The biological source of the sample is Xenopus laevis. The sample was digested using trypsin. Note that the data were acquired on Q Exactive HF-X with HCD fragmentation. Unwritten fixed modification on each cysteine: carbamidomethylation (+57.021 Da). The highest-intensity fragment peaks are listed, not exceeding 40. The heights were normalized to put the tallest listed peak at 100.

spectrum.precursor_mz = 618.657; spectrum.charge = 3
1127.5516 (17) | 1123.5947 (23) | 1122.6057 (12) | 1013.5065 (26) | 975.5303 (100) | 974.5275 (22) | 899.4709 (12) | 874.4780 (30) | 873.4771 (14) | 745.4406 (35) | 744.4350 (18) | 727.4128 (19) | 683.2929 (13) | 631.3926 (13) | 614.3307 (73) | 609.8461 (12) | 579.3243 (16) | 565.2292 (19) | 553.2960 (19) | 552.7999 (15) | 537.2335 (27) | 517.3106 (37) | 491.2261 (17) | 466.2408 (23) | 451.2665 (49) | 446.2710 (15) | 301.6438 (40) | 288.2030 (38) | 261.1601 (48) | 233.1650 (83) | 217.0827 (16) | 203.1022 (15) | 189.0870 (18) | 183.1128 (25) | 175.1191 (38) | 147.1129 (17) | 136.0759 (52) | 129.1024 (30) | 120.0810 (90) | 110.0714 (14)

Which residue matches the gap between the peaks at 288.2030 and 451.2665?
The gap comes to 163.0635. The residue that fits is tyrosine (Y), residue mass 163.0633.

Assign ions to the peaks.
imm(H) at 110.07, imm(Y) at 136.08, y1 at 175.12, y2 at 288.20, y3 at 451.27, b5 at 466.24, b6 at 579.32, y4 at 614.33, y5 at 727.41, b10 at 1013.51, b11 at 1127.55

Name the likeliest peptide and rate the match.
IGTGHIVYDGNLYYIR
Posterior probability: 0.99
Also possible: n/a

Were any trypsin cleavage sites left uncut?
Zero.